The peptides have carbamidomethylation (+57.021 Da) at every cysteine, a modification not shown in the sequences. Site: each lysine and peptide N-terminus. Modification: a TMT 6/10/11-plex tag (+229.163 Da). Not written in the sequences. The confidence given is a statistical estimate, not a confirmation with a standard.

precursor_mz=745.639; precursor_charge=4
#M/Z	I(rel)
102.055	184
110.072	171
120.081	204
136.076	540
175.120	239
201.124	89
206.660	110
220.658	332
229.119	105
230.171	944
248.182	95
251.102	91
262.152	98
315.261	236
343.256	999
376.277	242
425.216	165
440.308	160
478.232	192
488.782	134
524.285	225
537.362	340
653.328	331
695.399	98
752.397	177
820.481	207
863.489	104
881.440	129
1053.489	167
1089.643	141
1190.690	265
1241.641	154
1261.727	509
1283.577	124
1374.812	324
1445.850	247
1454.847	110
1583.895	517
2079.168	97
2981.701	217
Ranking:
  LPPPADYNKEITEGDEVEVYSR, 99%
PTMs: only the fixed ones; Molecular formula: C127[13C]8H209N29[15N]2O44; Theoretical neutral mass: 2978.5279 Da; Protein match: RNA-binding protein FXR2 (FXR2, P51116); Taxon: Homo sapiens; Measured neutral mass: 2978.527 Da
Fragment assignments: {"y(1) +R": 175.120, "y(2) +S": 262.152, "y(3) +Y": 425.216, "y(4) +V": 524.285, "y(5) +E": 653.328, "y(6) +V": 752.397, "y(7) +E": 881.440, "y(9) +GD": 1053.489, "y(11) +TE": 1283.577, "b(1) +L": 343.256, "b(2) +P": 440.308, "b(3) +P": 537.362, "b(6) +PAD": 820.481, "b(9) +YNK": 1454.847, "b(10) +E": 1583.895, "a(1)": 315.261, "int EV-CO": 201.124, "int EV": 229.119, "int YS": 251.102, "int PPPAD": 478.232, "immonium E": 102.055, "immonium Y": 136.076, "tag ion": 230.171}

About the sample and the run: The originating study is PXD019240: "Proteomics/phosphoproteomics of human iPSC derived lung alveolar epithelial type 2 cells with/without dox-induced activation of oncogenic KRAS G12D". The sample material stems from Homo sapiens. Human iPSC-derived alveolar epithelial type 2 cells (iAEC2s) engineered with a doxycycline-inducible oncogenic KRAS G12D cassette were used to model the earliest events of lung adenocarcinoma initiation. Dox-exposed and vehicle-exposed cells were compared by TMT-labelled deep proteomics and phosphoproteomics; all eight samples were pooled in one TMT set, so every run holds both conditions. Conditions of this sample: strain: iPSC line with NKX2-1 GFP and SFTPC tdTomato reporters; material: iPSC-derived alveolar epithelial type 2 cells; genotype: doxycycline-inducible KRAS G12D in AAVS1; extract: whole proteome; tmt mix: doxycycline vs vehicle. Digestion was done with trypsin. Note that the instrument was Q Exactive HF-X. Where isotope peaks gave a fragment's charge, it was converted to its singly charged m/z.